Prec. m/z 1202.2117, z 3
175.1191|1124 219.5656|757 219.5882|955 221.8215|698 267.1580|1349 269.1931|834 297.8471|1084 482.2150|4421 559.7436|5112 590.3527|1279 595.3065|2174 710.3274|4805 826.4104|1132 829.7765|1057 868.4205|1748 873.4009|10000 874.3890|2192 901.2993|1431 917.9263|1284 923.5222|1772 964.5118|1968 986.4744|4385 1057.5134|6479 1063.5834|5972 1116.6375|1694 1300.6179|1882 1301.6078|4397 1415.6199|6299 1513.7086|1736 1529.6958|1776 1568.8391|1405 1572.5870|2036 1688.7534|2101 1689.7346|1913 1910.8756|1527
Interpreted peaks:
  175.1191 y1
  482.2150 y3
  595.3065 y4
  710.3274 y5
  868.4205 b16-18^2
  873.4009 y6
  964.5118 b9
  986.4744 y7
  1057.5134 y8
  1063.5834 b10
  1300.6179 y10
  1415.6199 y11
  1688.7534 y13
Peptide matches:
- NATLSVHQLVEN[Deamidated]TDETYC[Carbamidomethyl]IDNEALYDIC[Carbamidomethyl]FR (prob. 0.75)
- NATLSVHQLVENTDETYC[Carbamidomethyl]IDNEALYDIC[Carbamidomethyl]FR at M+1 (prob. 0.10)

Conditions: Sample organism: Homo sapiens. Fragmentation = HCD.